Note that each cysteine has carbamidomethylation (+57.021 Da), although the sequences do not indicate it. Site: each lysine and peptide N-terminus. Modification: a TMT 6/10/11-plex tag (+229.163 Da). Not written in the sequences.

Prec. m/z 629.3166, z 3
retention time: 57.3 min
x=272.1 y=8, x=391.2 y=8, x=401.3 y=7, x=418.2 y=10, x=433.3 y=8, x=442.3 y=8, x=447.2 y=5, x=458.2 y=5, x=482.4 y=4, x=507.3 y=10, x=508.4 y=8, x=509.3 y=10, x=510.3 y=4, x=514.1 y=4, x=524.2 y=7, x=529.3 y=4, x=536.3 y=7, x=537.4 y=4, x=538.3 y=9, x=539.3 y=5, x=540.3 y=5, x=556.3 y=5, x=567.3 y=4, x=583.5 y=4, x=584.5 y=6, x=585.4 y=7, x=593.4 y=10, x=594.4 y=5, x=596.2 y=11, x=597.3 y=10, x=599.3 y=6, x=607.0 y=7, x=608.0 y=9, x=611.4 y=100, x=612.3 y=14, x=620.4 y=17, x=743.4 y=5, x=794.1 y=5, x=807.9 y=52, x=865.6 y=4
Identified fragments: y2 at 272.1 | y3 at 401.3 | b11²⁺ at 607.0 | b13²⁺ at 743.4 | b14²⁺ at 807.9 | a3 at 584.5
Leading candidate: ERPGAGAGTGESWEPR - 0.90
Formula: C77[13C]4H125N24[15N]O27
Calculated monoisotopic mass: 1884.9281 Da
Share of listed intensity explained: 21%
Source protein: Chondroitin sulfate synthase 2 (Chpf, Q6IQX7)
Protein positions: 72-87
Protein's organism: Mus musculus

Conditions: This one is from Mus musculus. Conditions of this sample: strain: NIH3T3; material: cell lysate; extract: biotinylated 20(S)-hydroxycholesterol probe pulldown; method: TMT6plex labelling, real-time search. The digest was prepared with trypsin. Fragmentation method: CID. The fragment scans are low resolution (about ±0.5 m/z).